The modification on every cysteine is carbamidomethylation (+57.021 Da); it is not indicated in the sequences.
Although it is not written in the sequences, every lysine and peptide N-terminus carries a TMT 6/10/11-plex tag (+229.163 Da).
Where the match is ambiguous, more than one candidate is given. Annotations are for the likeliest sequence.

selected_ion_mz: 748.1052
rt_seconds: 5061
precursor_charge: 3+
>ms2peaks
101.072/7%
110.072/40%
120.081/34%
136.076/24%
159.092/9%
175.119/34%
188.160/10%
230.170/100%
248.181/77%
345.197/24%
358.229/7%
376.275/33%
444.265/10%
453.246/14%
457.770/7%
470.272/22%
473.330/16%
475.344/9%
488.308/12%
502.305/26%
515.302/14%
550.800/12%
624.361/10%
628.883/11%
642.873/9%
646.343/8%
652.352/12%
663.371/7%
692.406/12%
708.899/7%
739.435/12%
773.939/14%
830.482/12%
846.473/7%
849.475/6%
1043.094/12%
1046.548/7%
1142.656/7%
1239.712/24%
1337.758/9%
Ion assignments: 230.170: tag ion, 175.119: y1, 502.305: b5^2+, 136.076: Imm-Y, 345.197: b1, 1239.712: y11, 470.272: y4, 453.246: y4-17, 515.302: b3, 773.939: b10^2+, 830.482: b11^2+, 692.406: b9^2+, 444.265: b2, 642.873: b8^2+, 646.343: b4, 1142.656: y10
Proposed peptide: DVAMKPPSVYLLPPTR, 99%
Modifications: only the fixed ones | Elemental formula: C98[13C]8H174N22[15N]2O26S | Intensity explained: 49% | Neutral mass: 2241.294 Da

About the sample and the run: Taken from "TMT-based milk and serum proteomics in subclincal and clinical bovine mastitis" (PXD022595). The sample is from Bos taurus. Conditions of this sample: material: serum. Enzyme used for proteolysis: trypsin. The mass spectrometer was Q Exactive.